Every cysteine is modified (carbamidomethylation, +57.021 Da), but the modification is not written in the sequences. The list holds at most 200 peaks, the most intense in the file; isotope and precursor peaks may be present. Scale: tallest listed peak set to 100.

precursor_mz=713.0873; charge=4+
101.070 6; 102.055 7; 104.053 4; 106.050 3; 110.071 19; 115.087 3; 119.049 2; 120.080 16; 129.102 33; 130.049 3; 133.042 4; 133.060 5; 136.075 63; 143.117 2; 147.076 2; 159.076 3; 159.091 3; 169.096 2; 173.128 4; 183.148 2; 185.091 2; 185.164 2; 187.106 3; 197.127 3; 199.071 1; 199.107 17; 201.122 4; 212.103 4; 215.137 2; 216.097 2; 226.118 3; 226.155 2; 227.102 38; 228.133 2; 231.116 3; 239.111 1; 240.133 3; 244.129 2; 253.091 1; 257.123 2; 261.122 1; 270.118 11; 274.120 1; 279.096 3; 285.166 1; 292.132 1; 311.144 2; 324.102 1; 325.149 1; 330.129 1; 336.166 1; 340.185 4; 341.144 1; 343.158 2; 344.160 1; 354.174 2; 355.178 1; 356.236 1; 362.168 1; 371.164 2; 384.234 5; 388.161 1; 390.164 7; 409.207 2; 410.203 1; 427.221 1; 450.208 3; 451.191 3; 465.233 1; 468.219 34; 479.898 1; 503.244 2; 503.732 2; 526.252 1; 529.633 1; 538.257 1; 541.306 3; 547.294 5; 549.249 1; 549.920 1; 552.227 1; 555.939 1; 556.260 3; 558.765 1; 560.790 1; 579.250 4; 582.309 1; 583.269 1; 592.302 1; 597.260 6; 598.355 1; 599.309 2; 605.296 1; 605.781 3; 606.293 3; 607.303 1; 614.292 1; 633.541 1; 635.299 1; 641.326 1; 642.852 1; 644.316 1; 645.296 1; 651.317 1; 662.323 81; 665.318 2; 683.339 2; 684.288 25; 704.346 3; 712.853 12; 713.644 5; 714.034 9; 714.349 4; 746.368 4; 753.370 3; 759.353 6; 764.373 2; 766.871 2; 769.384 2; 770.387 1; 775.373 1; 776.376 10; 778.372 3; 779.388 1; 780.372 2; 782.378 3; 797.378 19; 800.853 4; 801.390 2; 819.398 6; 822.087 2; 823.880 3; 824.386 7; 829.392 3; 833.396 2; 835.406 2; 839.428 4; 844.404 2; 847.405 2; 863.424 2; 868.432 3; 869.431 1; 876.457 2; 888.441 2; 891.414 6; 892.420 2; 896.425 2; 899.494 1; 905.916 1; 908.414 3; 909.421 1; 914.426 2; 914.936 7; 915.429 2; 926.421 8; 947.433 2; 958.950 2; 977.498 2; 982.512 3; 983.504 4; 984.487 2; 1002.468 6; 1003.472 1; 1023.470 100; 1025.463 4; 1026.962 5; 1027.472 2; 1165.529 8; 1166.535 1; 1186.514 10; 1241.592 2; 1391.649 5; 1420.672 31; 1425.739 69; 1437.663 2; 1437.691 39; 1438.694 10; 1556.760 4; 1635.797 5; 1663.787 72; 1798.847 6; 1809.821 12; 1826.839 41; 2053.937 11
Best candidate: RQVYDPKYCLNPEYPELSEPTHN [confident, 99%]
PTMs: only the fixed ones
Chemical formula: C126H185N33O41S
Intensity explained: 66%
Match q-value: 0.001
From protein: Calponin-1 (Cnn1, Q08091)
Protein positions: 265-287
Precursor neutral mass: 2848.320 Da
Identified fragments: y9 at 1023.47 | b5 at 662.32 | b13 at 1663.79 | Y immonium at 136.08 | b14 at 1826.84 | b11 at 1437.69 | internal PE at 227.10 | y4 at 468.22 | b11-NH3 at 1420.67 | y6 at 684.29 | y7 at 797.38 | H immonium at 110.07 | internal PT at 199.11 | b14-NH3 at 1809.82 | y2 at 270.12 | internal PKYCLN at 776.38 | y10 at 1186.51 | b11 M+1 at 1438.69 | y8 at 926.42 | internal PEY at 390.16 | E immonium at 102.06 | y5 at 597.26 | b12-NH3^2+ at 759.35 | Q immonium at 101.07 | a14 at 1798.85 | b4 at 547.29 | a13 at 1635.80 | b16^2+ at 1026.96 | y1 at 133.06 | b3 at 384.23 | internal PEL at 340.19 | C(cam) immonium at 133.04 | internal LS-CO at 173.13 | internal NP at 212.10 | y5-H2O at 579.25 | internal LS at 201.12 | b9^2+ at 605.78 | y4-NH3 at 451.19 | b13-NH3^2+ at 823.88 | y8-H2O at 908.41 | y4-H2O at 450.21 | internal YD at 279.10 | internal PELSE at 556.26 | internal QV at 228.13 | internal PK at 226.16 | y9-NH3^2+ at 503.73 | b16^2+ M+1 at 1027.47 | internal YPEL at 503.24 | y3 at 371.16 | internal CLN at 388.16 | internal NPE at 341.14 | internal PKYC at 549.25 | b11^3+ at 479.90 | b5-H2O at 644.32 | internal TH at 239.11 | b5-NH3 at 645.30 | internal PTH at 336.17 | b2 at 285.17 | internal YP at 261.12 | y8-H2O M+1 at 909.42 | a3 at 356.24 | internal CL at 274.12 | internal YC at 324.10 | y2-NH3 at 253.09

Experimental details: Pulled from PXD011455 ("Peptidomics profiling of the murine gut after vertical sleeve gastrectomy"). Origin (species): Mus musculus. Tissue homogenised in 6M guanidine HCl, proteins precipitated with 80% acetonitrile, HLB micro-elution SPE, reduction and alkylation; nano and normal flow LC-MS/MS on Ultimate 3000 with Q Exactive Plus, data-dependent acquisition, intact peptide search. Experimental condition: extract: 80% acetonitrile supernatant, HLB solid phase extraction, reduced and alkylated peptides. The experiment did not involve protease digestion of the sample.